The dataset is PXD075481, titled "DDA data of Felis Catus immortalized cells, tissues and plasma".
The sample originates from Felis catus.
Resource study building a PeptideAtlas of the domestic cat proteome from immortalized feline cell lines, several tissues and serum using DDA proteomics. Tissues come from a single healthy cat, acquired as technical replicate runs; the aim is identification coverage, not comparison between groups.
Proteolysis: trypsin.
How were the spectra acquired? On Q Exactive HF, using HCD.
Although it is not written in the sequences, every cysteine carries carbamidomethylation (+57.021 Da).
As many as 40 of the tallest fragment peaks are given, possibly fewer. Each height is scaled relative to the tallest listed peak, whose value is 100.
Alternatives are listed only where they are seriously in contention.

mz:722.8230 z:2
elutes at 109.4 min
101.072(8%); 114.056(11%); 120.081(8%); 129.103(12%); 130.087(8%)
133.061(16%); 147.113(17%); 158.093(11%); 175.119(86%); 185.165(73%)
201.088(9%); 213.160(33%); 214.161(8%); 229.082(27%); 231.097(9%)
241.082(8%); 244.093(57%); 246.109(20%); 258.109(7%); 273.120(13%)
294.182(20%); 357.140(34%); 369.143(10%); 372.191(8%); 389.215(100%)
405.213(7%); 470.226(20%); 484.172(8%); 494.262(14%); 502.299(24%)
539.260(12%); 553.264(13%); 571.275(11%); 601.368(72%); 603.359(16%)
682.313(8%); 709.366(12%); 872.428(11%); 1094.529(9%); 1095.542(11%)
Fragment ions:
mz,ion
175.119,y1 +R
539.260,y5
709.366,y7 +AV
872.428,y8 +Y
158.093,y1-NH3
241.082,b2-H2O
369.143,b3-H2O
484.172,b4-H2O
231.097,a2
101.072,imm. Q
Call: EEQDAYAVGSYGR
Posterior probability: 90%
Alternatives: n/a
PTMs: none | Calculated mass: 1443.6266 Da | Precursor mass error: +3.3 ppm | Explained intensity: 20% | Cleavages seen: 4 of 12 | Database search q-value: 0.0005 | From protein: Acetyl-CoA acetyltransferase, mitochondrial (ACAT1, A0ABI7XE45) | Location: 209-221 | Species: Felis catus